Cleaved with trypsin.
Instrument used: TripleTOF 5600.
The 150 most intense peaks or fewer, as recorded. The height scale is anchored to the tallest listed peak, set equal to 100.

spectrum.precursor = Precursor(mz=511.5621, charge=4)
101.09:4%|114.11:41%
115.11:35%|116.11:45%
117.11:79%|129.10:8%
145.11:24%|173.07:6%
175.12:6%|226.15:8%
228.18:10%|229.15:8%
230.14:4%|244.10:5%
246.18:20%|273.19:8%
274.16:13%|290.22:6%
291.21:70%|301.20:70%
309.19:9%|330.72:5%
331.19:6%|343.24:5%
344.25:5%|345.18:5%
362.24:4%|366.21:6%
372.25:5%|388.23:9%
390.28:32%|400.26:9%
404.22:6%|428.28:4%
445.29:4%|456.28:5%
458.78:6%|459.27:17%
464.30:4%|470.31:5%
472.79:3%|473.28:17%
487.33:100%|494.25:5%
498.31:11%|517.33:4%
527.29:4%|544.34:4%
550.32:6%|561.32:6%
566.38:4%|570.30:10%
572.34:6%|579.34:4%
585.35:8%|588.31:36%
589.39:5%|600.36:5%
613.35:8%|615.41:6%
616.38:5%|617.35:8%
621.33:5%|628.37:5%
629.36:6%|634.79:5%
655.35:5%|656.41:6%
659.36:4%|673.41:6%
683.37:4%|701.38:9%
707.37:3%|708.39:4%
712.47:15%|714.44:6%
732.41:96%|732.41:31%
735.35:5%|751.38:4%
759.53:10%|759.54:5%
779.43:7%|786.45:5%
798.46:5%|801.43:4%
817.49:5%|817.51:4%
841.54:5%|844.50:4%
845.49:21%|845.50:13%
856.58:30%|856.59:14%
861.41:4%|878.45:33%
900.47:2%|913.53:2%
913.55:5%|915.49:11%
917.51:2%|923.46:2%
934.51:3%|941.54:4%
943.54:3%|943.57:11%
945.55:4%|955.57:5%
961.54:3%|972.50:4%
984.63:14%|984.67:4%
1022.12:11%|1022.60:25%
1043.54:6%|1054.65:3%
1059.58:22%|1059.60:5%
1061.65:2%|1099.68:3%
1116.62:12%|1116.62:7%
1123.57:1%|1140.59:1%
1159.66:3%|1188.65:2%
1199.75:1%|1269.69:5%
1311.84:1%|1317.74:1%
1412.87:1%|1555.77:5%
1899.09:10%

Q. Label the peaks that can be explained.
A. y_1 (291.21), y_2 (390.28), y_3 (487.33), y_4 (759.53), y_5 (856.58), y_7 (984.63), y_8 (1099.68), y_10 (1311.84), y_10++ (656.41), b_1 (274.16), b_2 (345.18), b_3++ (309.19), b_4 (732.41), b_5 (845.49), b_6++ (472.79), b_7 (1059.60), b_8 (1116.62), y_3-NH3 (470.31), b_3-NH3 (600.36), a_3 (589.39), a_5 (817.49), precursor++ (1022.12), int. GAPK[+144.1021] (498.31), int. PK[+144.1021]PV (566.38), cleaved tag (145.11), reporter (114.11), reporter (115.11), reporter (116.11), reporter (117.11)

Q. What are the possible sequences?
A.
1. [+144.1021]-EAK[+144.1021]DLVDGAPK[+144.1021]PVK[+144.1021] | confident

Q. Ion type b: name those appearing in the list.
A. b1, b2, b3, b4, b5, b6, b7 and b8.